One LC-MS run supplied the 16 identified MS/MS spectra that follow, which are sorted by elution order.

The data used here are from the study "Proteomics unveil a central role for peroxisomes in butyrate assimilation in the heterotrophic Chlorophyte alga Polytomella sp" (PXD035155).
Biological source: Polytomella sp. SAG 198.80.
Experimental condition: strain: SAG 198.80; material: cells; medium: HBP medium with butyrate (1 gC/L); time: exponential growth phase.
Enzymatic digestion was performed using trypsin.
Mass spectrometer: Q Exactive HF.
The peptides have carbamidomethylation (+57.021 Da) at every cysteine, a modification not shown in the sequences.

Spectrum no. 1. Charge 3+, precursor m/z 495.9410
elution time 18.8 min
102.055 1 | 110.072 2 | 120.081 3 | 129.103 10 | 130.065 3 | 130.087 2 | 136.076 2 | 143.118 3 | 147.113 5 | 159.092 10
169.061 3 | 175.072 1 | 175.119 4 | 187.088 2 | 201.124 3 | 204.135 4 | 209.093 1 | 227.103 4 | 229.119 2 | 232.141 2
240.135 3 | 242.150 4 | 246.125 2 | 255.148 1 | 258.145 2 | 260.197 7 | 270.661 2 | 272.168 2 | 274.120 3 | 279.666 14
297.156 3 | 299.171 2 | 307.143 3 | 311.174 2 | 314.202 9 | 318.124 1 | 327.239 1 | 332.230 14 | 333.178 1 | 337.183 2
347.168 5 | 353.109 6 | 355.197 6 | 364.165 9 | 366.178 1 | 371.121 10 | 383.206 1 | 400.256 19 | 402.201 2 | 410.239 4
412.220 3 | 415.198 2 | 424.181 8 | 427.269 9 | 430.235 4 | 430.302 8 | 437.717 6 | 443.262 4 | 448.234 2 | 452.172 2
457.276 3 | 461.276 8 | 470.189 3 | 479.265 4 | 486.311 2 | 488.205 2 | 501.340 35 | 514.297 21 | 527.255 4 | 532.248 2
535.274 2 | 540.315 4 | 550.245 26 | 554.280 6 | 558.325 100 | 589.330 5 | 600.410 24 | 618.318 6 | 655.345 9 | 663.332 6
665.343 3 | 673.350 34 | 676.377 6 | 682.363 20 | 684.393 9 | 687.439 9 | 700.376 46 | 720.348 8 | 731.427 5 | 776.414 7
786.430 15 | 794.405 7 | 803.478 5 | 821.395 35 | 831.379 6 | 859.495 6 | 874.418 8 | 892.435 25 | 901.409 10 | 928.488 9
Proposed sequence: KGQLSWLDPEKGK - 99%
Molecular formula: C67H108N18O20 | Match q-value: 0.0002
Assigned peaks: 102.055 imm. E; 129.103 y1-H2O; 130.087 y1-NH3; 147.113 y1; 159.092 imm. W; 201.124 int(LS); 204.135 y2; 209.093 int(PE-H2O); 227.103 int(PE); 229.119 int(LD); 240.135 int(EK-H2O); 242.150 int(QL); 246.125 int(SW-CO); 258.145 int(EK); 270.661 y5-H2O^2+; 274.120 int(SW); 279.666 y5^2+; 297.156 b3-NH3; 299.171 int(GQL); 332.230 y3; 337.183 y6^2+; 355.197 int(PEK); 410.239 b4-NH3; 412.220 int(PEKG); 415.198 int(WLD); 427.269 b4; 443.262 y4-H2O; 461.276 y4; 514.297 b5; 540.315 y5-H2O; 558.325 y5; 655.345 y6-H2O; 673.350 y6; 682.363 b6-H2O; 700.376 b6; 786.430 y7; 928.488 b8

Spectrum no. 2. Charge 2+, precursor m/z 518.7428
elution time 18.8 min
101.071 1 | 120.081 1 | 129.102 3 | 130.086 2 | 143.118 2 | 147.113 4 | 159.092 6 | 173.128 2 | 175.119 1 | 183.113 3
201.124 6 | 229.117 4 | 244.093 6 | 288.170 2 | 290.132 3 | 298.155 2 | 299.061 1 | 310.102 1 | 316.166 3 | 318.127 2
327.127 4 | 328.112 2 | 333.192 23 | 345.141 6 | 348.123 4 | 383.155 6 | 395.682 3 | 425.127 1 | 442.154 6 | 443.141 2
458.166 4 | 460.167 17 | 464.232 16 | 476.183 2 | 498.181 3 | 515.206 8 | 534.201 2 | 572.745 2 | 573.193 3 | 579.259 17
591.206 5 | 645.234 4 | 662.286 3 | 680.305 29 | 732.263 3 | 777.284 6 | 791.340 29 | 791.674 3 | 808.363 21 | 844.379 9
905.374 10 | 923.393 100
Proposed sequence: IDQTDMWK - 99%
Molecular formula: C45H69N11O15S | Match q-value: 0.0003
Assigned peaks: 101.071 imm. Q; 129.102 y1-H2O; 130.086 y1-NH3; 147.113 y1; 159.092 imm. W; 201.124 a2; 229.117 b2; 244.093 int(DQ); 290.132 y4^2+; 316.166 y2-NH3; 318.127 int(MW); 327.127 int(DQT-H2O); 333.192 y2; 345.141 int(DQT); 348.123 int(TDM); 395.682 y6-H2O^2+; 460.167 int(DQTD); 464.232 y3; 476.183 int(QTDM); 534.201 int(TDMW); 579.259 y4; 680.305 y5; 791.340 y6-NH3; 808.363 y6; 905.374 y7-H2O; 923.393 y7

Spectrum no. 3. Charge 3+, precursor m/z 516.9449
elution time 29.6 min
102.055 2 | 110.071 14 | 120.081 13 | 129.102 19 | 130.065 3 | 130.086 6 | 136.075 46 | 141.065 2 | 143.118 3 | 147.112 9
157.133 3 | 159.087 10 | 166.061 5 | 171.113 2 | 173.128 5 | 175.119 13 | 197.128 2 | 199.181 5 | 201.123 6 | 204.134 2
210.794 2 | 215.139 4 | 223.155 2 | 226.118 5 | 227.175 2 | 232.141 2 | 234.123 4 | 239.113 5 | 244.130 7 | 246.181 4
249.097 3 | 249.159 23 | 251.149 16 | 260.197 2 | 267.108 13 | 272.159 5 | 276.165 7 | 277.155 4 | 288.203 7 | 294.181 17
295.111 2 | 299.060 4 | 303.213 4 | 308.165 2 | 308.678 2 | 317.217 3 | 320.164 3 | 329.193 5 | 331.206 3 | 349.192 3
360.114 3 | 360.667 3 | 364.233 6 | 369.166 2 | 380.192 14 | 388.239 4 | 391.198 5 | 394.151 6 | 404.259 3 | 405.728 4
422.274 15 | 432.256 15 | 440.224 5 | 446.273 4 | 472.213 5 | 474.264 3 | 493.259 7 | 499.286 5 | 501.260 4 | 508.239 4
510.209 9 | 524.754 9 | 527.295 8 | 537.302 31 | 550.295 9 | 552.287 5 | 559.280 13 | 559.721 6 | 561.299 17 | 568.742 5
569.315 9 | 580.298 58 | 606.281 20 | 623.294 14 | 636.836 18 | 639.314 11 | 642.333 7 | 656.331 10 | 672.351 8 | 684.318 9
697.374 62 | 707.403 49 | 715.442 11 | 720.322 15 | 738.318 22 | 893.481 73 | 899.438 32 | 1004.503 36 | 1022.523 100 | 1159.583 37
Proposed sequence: YLIHEWGIDKFK - 99%
Molecular formula: C76H109N17O18 | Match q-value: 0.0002
Assigned peaks: 102.055 imm. E; 110.071 imm. H; 120.081 imm. F; 129.102 y1-H2O; 130.086 y1-NH3; 136.075 imm. Y; 143.118 int(GI-CO); 147.112 y1; 171.113 int(GI); 199.181 int(LI-CO); 223.155 int(IH-CO); 227.175 int(LI); 239.113 int(HE-CO); 244.130 int(DK); 249.097 int(HE-H2O); 249.159 a2; 251.149 int(IH); 267.108 int(HE); 277.155 b2; 294.181 y2; 364.233 int(LIH); 380.192 int(IHE); 391.198 int(DKF); 422.274 y3; 510.209 int(HEWG); 527.295 b4; 537.302 y4; 580.298 y9^2+; 636.836 y10^2+; 656.331 b5; 707.403 y6; 893.481 y7; 899.438 b7; 1004.503 y8-H2O; 1022.523 y8; 1159.583 y9

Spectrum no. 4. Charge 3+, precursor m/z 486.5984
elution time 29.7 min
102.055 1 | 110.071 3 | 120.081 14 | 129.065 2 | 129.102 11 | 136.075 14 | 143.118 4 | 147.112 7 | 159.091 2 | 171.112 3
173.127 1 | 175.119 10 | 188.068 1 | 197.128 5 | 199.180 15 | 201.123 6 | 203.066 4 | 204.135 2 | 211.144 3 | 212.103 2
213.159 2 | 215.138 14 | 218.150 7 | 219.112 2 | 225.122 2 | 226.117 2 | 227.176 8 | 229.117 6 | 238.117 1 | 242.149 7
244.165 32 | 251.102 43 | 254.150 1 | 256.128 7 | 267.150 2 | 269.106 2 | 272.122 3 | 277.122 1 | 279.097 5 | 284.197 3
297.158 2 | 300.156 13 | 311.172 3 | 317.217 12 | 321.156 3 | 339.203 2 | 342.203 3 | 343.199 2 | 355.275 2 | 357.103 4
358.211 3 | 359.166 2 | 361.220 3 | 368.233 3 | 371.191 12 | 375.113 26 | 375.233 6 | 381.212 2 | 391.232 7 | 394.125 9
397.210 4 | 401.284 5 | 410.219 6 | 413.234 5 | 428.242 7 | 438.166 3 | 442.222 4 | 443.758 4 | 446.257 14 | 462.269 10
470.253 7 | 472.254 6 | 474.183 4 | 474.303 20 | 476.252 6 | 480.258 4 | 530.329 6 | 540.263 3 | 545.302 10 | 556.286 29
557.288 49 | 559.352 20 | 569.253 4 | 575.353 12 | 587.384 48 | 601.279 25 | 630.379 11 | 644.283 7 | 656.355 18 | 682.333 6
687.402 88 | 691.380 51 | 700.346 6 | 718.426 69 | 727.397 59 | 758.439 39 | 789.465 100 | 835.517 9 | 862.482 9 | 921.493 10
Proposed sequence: LISDGDVAGAIEVAK - 99%
Molecular formula: C63H108N16O23 | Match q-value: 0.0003
Assigned peaks: 102.055 imm. E; 129.102 y1-H2O; 147.112 y1; 199.180 a2; 201.123 y2-NH3; 218.150 y2; 227.176 b2; 242.149 int(GAI); 272.122 int(GDV); 300.156 int(EVA); 317.217 y3; 342.203 int(IEV); 371.191 int(GAIE); 375.113 int(SDGD); 428.242 y4-H2O; 446.257 y4; 559.352 y5; 601.279 b6; 630.379 y6; 682.333 b7-H2O; 687.402 y7; 700.346 b7; 758.439 y8

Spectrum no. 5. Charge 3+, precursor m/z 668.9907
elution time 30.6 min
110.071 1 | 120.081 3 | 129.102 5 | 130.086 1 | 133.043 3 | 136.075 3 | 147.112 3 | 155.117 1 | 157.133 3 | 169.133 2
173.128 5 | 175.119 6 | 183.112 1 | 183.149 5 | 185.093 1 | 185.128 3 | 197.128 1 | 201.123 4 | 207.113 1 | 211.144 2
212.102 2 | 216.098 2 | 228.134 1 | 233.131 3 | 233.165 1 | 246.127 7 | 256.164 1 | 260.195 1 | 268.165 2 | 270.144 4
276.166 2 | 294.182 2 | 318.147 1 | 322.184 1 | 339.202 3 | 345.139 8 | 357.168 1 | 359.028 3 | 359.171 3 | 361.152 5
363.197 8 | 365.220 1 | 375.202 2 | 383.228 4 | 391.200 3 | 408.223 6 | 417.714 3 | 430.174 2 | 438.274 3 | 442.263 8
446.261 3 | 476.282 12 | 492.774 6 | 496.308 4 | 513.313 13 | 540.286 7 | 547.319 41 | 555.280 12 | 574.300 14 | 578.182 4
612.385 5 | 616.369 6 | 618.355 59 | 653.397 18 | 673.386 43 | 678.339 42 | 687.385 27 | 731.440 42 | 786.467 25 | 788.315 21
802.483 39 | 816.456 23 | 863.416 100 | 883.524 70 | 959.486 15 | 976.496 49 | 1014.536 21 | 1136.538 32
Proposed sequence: TGGEPLGSM(ox)GNDAALAALSTR - 99%
Molecular formula: C81H137N25O32S | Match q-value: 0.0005
Assigned peaks: 175.119 y1; 216.098 b3; 256.164 int(AAL); 268.165 int(PLG); 276.166 y2; 345.139 b4; 363.197 y3; 476.282 y4; 547.319 y5; 555.280 b6; 618.355 y6; 731.440 y7; 802.483 y8
Likely co-fragmented peptide: KSVQMIM(ox)TSTPIGAVEGLK [z=3] - 147.112 y1; 260.195 y2; 446.261 y4; 574.300 b5; 616.369 y6; 673.386 y7; 687.385 b6; 786.467 y8; 883.524 y9

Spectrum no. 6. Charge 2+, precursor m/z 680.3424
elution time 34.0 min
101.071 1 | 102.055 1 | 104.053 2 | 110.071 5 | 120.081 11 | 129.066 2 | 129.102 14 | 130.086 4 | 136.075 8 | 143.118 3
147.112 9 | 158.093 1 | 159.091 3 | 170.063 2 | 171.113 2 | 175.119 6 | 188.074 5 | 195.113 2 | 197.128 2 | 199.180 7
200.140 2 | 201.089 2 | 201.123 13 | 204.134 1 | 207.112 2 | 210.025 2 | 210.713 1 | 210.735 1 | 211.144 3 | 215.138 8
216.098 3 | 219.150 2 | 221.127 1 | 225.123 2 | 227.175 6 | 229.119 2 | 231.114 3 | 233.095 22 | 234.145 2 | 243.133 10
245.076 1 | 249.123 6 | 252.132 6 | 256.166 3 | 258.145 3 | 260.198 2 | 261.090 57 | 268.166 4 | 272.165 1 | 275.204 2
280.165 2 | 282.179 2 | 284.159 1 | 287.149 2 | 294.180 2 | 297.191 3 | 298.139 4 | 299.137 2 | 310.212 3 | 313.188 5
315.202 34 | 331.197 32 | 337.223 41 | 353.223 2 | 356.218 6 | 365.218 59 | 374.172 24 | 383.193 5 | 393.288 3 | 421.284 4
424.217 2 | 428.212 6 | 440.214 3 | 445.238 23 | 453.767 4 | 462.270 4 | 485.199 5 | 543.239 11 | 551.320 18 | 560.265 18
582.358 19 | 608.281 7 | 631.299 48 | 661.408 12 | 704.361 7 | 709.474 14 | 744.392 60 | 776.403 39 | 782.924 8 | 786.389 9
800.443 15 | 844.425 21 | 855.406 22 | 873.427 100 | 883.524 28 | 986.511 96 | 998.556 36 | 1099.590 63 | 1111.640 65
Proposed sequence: MEILELADNPSK - 99%
Molecular formula: C58H98N14O21S | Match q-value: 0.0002
Assigned peaks: 102.055 imm. E; 104.053 imm. M; 129.102 y1-H2O; 130.086 y1-NH3; 147.112 y1; 199.180 int(IL-CO); 215.138 int(EI-CO); 225.123 int(EI-H2O); 227.175 int(IL); 233.095 a2; 234.145 y2; 243.133 int(EI); 261.090 b2; 313.188 y3-H2O; 331.197 y3; 356.218 int(EIL); 374.172 b3; 428.212 y4-NH3; 445.238 y4; 543.239 y5-NH3; 560.265 y5; 631.299 y6; 744.392 y7; 855.406 y8-H2O; 873.427 y8; 986.511 y9; 1099.590 y10

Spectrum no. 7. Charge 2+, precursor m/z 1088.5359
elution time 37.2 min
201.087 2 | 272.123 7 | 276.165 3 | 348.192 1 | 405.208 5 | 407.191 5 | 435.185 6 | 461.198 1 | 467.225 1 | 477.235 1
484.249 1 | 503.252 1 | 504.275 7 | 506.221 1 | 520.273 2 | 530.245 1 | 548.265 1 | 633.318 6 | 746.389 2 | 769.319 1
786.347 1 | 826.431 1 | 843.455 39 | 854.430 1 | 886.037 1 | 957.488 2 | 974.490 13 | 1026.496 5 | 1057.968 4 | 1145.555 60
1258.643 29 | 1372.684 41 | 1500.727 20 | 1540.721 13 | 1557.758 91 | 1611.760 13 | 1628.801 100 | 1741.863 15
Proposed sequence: AEAYIAGQNLGNMPIEVETR - 99%
Molecular formula: C93H150N26O32S | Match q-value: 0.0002
Assigned peaks: 201.087 b2; 272.123 b3; 276.165 y2; 348.192 int(AYI); 405.208 y3; 407.191 a4; 435.185 b4; 477.235 int(EAYI); 504.275 y4; 520.273 a5; 548.265 b5; 633.318 y5; 826.431 y7-NH3; 843.455 y7; 974.490 y8; 1145.555 y10; 1258.643 y11; 1372.684 y12; 1500.727 y13; 1540.721 y14-NH3; 1557.758 y14; 1611.760 y15-NH3; 1628.801 y15; 1741.863 y16

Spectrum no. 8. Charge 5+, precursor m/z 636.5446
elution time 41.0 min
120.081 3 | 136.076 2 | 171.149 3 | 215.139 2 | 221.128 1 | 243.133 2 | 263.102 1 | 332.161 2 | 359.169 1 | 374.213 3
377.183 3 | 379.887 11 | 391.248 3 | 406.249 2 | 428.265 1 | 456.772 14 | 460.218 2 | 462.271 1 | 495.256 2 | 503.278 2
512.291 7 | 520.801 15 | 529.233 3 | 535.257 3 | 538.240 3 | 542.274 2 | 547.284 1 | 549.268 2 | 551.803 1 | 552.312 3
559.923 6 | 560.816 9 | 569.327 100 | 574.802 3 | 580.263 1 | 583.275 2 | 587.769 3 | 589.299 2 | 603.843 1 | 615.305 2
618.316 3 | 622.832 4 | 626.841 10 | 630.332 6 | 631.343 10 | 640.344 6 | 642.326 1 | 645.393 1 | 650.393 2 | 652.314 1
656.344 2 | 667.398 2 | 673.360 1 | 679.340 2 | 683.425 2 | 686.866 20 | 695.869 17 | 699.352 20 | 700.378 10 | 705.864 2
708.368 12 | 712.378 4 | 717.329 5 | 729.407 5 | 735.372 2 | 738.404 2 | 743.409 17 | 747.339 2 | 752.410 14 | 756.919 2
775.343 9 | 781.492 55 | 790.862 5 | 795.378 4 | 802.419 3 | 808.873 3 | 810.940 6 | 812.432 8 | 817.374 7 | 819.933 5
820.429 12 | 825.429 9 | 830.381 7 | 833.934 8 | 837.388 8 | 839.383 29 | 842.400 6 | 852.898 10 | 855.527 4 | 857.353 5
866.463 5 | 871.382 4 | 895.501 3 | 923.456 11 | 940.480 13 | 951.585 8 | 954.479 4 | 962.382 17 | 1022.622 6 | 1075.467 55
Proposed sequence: ELLEDKNLAVHQLYIFDPQTQLAARPR - 90%
Molecular formula: C143H228N40O42 | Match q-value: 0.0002
Assigned peaks: 120.081 imm. F; 136.076 imm. Y; 215.139 a2; 243.133 b2; 379.887 y10^3+; 406.249 y7^2+; 456.772 y8^2+; 512.291 y9-NH3^2+; 520.801 y9^2+; 542.274 int(HQLY); 560.816 y10-NH3^2+; 569.327 y10^2+; 622.832 b11-H2O^2+; 626.841 y11^2+; 683.425 y6; 686.866 b12-H2O^2+; 695.869 b12^2+; 700.378 y12^2+; 743.409 b13-H2O^2+; 752.410 b13^2+; 756.919 y13^2+; 825.429 b14-NH3^2+; 833.934 b14^2+; 895.501 y8-NH3

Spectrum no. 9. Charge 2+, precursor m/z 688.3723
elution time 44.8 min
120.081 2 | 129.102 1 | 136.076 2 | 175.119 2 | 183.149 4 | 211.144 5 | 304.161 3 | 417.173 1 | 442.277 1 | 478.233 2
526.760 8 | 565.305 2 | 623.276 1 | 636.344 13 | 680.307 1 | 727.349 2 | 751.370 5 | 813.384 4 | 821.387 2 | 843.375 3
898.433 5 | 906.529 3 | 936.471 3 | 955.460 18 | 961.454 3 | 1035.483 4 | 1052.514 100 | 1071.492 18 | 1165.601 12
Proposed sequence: IPIPGFDAYGIGR - 99%
Molecular formula: C65H98N16O17 | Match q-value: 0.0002
Assigned peaks: 120.081 imm. F; 136.076 imm. Y; 175.119 y1; 183.149 a2; 211.144 b2; 417.173 int(PGFD); 478.233 y9^2+; 526.760 y10^2+; 565.305 y5; 636.344 y6; 751.370 y7; 898.433 y8; 955.460 y9; 1035.483 y10-NH3; 1052.514 y10; 1165.601 y11

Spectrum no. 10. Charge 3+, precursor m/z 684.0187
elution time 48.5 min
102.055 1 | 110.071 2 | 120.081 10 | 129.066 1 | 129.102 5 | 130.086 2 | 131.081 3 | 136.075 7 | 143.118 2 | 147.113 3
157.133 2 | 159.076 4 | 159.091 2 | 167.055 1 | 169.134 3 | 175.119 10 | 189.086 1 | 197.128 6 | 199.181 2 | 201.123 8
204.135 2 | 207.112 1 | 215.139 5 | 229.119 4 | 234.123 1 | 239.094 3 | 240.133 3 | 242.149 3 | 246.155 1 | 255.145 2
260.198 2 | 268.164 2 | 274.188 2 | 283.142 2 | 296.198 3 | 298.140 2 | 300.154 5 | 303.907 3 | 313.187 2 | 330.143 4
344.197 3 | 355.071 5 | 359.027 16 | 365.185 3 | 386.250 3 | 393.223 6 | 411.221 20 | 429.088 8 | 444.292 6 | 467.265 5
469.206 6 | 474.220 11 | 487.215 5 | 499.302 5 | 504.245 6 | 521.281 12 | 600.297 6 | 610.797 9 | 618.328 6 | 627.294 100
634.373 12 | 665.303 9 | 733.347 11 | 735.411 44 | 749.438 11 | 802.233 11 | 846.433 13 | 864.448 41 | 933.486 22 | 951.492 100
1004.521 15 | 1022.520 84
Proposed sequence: SASTSAPVVDIASETIQFAR - 99%
Molecular formula: C88H144N24O32 | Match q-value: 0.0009
Assigned peaks: 102.055 imm. E; 120.081 imm. F; 131.081 a2; 159.076 b2; 169.134 int(PV-CO); 175.119 y1; 189.086 int(ST); 197.128 int(PV); 201.123 int(DI-CO); 215.139 int(TI); 229.119 int(DI); 242.149 int(IQ); 246.155 y2; 268.164 int(APV); 296.198 int(PVV); 300.154 int(DIA); 393.223 y3; 411.221 int(PVVD); 487.215 b6-H2O; 521.281 y4; 634.373 y5; 735.411 y6; 846.433 y7-H2O; 864.448 y7; 933.486 y8-H2O; 951.492 y8; 1004.521 y9-H2O; 1022.520 y9

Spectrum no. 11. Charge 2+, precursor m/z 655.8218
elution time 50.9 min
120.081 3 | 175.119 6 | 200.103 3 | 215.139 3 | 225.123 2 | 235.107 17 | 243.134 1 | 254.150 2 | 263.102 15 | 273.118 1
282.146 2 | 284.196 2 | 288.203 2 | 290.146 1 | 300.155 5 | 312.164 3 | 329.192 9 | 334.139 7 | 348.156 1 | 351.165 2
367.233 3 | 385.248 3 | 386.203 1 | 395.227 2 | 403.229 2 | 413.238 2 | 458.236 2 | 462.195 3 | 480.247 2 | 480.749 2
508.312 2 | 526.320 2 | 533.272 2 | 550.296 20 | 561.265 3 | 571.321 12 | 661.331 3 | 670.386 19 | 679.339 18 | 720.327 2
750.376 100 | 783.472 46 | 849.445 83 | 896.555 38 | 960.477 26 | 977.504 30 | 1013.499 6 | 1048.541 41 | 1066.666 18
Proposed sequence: DFAQVAEFLDR - 99%
Molecular formula: C59H87N15O19 | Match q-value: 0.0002
Assigned peaks: 120.081 imm. F; 175.119 y1; 200.103 int(AQ); 235.107 a2; 263.102 b2; 273.118 y2-NH3; 290.146 y2; 334.139 b3; 348.156 int(AEF); 386.203 y3-NH3; 403.229 y3; 462.195 b4; 480.247 y8-H2O^2+; 533.272 y4-NH3; 550.296 y4; 561.265 b5; 661.331 y5-H2O; 679.339 y5; 750.376 y6; 849.445 y7; 960.477 y8-NH3; 977.504 y8; 1048.541 y9
Likely co-fragmented peptide: ELGLILVIEPGR [z=2] - 243.134 b2; 300.155 b3; 329.192 y3; 413.238 b4; 458.236 y4; 526.320 b5; 571.321 y5; 670.386 y6; 783.472 y7; 896.555 y8; 1066.666 y10

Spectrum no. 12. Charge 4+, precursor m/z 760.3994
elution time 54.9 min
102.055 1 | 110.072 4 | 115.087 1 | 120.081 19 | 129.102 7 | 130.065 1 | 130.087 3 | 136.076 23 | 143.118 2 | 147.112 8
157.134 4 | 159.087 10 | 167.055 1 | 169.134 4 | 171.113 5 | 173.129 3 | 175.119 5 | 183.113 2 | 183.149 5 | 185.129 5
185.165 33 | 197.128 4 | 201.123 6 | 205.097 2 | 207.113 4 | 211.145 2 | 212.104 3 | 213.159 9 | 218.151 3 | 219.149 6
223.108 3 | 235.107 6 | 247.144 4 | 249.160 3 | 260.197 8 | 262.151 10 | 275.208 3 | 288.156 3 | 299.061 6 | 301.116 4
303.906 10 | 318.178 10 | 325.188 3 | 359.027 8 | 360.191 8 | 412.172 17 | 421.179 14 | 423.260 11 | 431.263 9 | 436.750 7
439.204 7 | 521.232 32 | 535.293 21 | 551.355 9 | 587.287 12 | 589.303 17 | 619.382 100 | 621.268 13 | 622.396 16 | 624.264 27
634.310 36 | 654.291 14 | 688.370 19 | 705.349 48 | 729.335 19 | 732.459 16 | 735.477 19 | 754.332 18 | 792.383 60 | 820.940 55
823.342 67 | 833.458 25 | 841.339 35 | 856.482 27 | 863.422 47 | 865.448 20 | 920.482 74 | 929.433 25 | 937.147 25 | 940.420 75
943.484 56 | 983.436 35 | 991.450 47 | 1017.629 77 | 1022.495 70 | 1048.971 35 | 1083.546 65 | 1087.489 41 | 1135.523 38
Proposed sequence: VLPFGHGEESVFVANDWHTALLPVYLK - 90%
Molecular formula: C145H212N34O38 | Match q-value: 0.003
Assigned peaks: 102.055 imm. E; 110.072 imm. H; 120.081 imm. F; 129.102 y1-H2O; 130.087 y1-NH3; 136.076 imm. Y; 147.112 y1; 185.165 a2; 213.159 b2; 260.197 y2; 301.116 int(AND); 318.178 int(FVA); 360.191 int(PVY); 423.260 y3; 439.204 int(PFGH); 619.382 y5; 732.459 y6; 792.383 b15^2+; 820.940 y14^2+; 1017.629 y9

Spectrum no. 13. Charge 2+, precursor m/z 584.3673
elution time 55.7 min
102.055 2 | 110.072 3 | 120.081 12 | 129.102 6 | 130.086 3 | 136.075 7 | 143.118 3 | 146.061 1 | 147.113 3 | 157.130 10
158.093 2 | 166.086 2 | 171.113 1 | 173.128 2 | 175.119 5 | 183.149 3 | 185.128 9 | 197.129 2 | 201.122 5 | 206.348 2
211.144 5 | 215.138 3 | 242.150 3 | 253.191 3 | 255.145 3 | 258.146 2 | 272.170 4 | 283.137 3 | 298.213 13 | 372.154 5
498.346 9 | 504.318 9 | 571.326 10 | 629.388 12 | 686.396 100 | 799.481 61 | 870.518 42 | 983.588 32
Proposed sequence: ALLALGMILPR - 99%
Molecular formula: C54H98N14O12S | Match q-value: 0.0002
Assigned peaks: 143.118 int(LG-CO); 158.093 y1-NH3; 171.113 int(LG); 175.119 y1; 183.149 int(LP-CO); 185.128 b2; 211.144 int(LP); 242.150 int(ALG); 255.145 y2-NH3; 272.170 y2; 298.213 b3; 498.346 y4; 629.388 y5; 686.396 y6; 799.481 y7; 870.518 y8; 983.588 y9

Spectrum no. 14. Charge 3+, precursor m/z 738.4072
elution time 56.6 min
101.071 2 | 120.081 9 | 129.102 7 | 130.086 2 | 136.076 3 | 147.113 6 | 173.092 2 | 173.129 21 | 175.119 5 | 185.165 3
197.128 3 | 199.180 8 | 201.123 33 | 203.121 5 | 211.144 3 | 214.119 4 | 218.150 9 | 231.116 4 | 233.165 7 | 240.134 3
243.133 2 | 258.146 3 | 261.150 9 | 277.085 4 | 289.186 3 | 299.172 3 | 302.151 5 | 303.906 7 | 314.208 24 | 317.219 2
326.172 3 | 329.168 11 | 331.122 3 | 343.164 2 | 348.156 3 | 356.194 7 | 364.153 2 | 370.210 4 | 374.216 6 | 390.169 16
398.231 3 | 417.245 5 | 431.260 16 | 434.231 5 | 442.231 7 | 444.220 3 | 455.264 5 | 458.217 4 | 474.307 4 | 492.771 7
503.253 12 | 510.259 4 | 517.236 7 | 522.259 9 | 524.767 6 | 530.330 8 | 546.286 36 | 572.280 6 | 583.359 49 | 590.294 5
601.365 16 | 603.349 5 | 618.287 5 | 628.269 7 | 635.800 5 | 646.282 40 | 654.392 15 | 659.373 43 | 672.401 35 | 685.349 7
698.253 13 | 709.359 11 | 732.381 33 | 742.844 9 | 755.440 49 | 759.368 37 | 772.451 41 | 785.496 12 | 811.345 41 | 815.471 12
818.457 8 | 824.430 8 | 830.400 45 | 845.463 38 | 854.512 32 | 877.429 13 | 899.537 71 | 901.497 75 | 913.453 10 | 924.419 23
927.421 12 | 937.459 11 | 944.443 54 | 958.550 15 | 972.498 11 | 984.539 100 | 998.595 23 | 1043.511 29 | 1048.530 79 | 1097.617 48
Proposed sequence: ATPGFSGAELANVVNLAALQAAK - 90%
Molecular formula: C98H161N27O31 | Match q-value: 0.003
Assigned peaks: 101.071 imm. Q; 120.081 imm. F; 129.102 y1-H2O; 130.086 y1-NH3; 147.113 y1; 173.092 b2; 201.123 y2-NH3; 218.150 y2; 289.186 y3; 417.245 y4; 530.330 y5; 590.294 a7; 601.365 y6; 618.287 b7; 672.401 y7; 785.496 y8; 818.457 y17-NH3^2+; 899.537 y9; 998.595 y10

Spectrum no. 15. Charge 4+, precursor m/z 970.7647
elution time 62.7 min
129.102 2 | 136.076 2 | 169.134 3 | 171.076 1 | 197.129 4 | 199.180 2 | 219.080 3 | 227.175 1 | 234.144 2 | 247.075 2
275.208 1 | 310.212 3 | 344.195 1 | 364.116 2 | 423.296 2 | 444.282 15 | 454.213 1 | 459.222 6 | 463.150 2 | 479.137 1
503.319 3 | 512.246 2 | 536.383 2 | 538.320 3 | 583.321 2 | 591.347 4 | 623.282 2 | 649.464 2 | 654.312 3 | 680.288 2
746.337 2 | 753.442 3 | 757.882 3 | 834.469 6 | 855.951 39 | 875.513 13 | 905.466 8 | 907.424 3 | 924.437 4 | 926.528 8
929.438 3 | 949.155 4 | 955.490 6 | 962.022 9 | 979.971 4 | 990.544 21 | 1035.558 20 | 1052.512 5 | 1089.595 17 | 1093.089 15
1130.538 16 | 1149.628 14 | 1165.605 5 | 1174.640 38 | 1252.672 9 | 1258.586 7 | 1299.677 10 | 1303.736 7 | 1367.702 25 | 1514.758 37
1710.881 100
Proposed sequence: LLPVLLDSKPWEVSSEYNVPVFDYVDASTILDKK - 90%
Molecular formula: C181H279N39O55 | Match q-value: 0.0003
Assigned peaks: 129.102 y1-H2O; 136.076 imm. Y; 169.134 int(PV-CO); 197.129 int(PV); 199.180 a2; 227.175 b2; 275.208 y2; 310.212 int(LPV); 344.195 int(PVF); 423.296 b4; 459.222 int(PVFD); 503.319 y4; 512.246 int(PWEV); 536.383 b5; 538.320 int(PVLLD); 649.464 b6; 757.882 y13^2+; 855.951 y15^2+; 875.513 y8; 990.544 y9; 1089.595 y10; 1174.640 b21-H2O^2+; 1252.672 y11; 1367.702 y12; 1514.758 y13; 1710.881 y15

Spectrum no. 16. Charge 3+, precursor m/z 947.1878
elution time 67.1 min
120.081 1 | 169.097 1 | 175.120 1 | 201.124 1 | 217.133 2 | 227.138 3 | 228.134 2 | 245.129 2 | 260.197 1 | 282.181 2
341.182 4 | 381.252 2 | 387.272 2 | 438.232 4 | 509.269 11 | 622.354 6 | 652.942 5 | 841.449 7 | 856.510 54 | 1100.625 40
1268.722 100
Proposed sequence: (ac)-AINPALVTTGTTELFPAPFPGESILLK - 90%
Molecular formula: C133H211N29O39 | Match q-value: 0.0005
Assigned peaks: 120.081 imm. F; 169.097 int(PA); 201.124 int(VT); 217.133 int(FP-CO); 227.138 b2; 228.134 int(IN); 245.129 int(FP); 260.197 y2; 282.181 int(PAL); 341.182 b3; 438.232 b4; 509.269 b5; 622.354 b6; 856.510 y8; 1100.625 y10; 1268.722 y12